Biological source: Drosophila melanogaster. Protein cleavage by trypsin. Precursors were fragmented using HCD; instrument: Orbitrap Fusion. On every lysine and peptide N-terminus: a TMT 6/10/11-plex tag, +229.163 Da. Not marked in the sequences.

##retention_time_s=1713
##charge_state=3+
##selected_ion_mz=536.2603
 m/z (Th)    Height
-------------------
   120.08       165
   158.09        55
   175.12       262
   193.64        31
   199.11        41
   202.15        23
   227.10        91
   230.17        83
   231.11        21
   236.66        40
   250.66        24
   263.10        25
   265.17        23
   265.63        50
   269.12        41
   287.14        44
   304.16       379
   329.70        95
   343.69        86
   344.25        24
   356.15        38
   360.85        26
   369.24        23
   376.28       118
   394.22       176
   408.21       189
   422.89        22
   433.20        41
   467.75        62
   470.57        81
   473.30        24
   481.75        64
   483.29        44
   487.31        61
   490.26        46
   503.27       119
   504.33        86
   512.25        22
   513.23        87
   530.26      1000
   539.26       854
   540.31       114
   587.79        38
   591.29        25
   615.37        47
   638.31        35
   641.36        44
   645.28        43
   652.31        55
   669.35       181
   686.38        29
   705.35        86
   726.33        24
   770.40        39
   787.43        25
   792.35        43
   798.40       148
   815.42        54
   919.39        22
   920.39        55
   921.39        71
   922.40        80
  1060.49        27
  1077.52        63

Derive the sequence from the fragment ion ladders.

The precursor ion (m/z 536.2603, charge 3+) has a neutral mass of 1605.759 Da.

y ions read from the C-terminal end; the starting point is water plus a proton (19.018):
y1 175.12: +156.10 = R
y2 304.16: +129.04 = E
y3 433.20: +129.04 = E
y4 530.26: +97.06 = P
y5 645.28: +115.02 = D
y6 792.35: +147.07 = F
y7 921.39: +129.04 = E
MH+ minus the last y ion: 685.38 = an open gap

The b series goes from the N-terminus, and its starting value is a proton (1.007):
b(n) 686.38: +685.37 = an open gap
b(n) 815.42: +129.04 = E
b(n) 1077.52: +262.10 = maybe D + F, or M + M; order not shown

Together the steps give <685.37>EFDPEER, with each open stretch written as its mass.

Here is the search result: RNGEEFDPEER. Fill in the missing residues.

- (tmt)-RNGE: calculated 685.371, observed 685.37
The whole peptide comes to 1605.759 Da, against 1605.759 measured.

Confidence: 99%
Assigned peaks: y(1) (175.12); y(2) (304.16); y(3) (433.20); y(4) (530.26); y(4)++ (265.63); y(5) (645.28); y(6) (792.35); y(7) (921.39); b(1)++ (193.64); b(2)++ (250.66); b(4) (686.38); b(4)++ (343.69); b(5) (815.42); b(5)++ (408.21); b(6)++ (481.75); b(7) (1077.52); b(7)++ (539.26); b(8)++ (587.79); b(9)++ (652.31); y(1)-NH3 (158.09); y(2)-NH3 (287.14); y(4)-H2O (512.25); y(4)-NH3 (513.23); b(2)-NH3 (483.29); b(3)-NH3 (540.31); b(4)-NH3 (669.35); b(5)-NH3 (798.40); b(7)-NH3 (1060.49); a(5) (787.43); internal PE-CO (199.11); internal PE (227.10); internal FD (263.10); internal PEE (356.15); imm. F (120.08); tag ion (230.17); y(7) iso1 (922.40)